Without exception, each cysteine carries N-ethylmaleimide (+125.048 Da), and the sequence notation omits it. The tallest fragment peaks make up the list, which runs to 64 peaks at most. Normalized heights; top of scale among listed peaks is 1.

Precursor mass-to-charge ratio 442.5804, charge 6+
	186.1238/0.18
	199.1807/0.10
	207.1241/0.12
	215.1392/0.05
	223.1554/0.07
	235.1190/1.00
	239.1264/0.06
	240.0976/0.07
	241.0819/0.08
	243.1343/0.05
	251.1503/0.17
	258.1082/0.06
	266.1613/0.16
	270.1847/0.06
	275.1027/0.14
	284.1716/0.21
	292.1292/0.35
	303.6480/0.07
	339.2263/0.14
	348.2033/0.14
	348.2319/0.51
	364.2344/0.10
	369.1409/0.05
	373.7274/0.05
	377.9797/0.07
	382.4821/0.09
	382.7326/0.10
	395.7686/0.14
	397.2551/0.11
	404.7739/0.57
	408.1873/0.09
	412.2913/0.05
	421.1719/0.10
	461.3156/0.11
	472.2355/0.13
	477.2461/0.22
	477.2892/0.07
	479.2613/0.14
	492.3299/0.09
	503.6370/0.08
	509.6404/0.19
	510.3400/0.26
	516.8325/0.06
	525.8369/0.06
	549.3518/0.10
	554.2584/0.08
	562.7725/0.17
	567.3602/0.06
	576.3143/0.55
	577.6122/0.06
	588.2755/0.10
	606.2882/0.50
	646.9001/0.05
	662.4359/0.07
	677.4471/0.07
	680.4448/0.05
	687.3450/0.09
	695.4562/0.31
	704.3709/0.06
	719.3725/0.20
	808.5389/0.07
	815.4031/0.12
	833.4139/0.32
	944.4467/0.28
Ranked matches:
#1 YQEQPHLLDPHLEELLGKLLHK 99%
Elemental formula: C122H192N32O34
Calculated mass: 2649.4279 Da
Explained intensity: 56%
Bond coverage: 12 of 21
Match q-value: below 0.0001
Protein match: Tubulin-specific chaperone D (Tbcd, Q9VQ78)
Protein positions: 56-77
Organism: Drosophila melanogaster
Residues the ladder does not order: Y1-Q2, Q4-D9, L12-E13, G17-K18, H21-K22
Ion assignments: y2 284.1716, y3 397.2551, y4 510.3400, y6 695.4562, y6++ 348.2319, y7 808.5389, y7++ 404.7739, y7+++ 270.1847, y8++ 461.3156, y9++ 525.8369, y11++ 646.9001, y12+++ 477.2892, y13+++ 509.6404, b2 292.1292, b3 421.1719, b9++ 562.7725, y2-H2O 266.1613, y4-H2O 492.3299, y9-H2O++ 516.8325, b2-NH3 275.1027, b9-NH3++ 554.2584, internal PHL 348.2033, internal HLL 364.2344, internal LLGK 412.2913, internal PHLE 477.2461, internal HLLD 479.2613, internal PHLLD 576.3143, internal PHLEE 606.2882, internal PHLEEL 719.3725

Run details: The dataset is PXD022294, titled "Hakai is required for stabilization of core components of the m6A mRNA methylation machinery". Taxonomy: Drosophila melanogaster. Sample conditions: strain: S2R+; material: cells; genotype: control knockdown (lacZ dsRNA). Cleaved with trypsin. Spectra from Q Exactive Plus, fragmentation method HCD.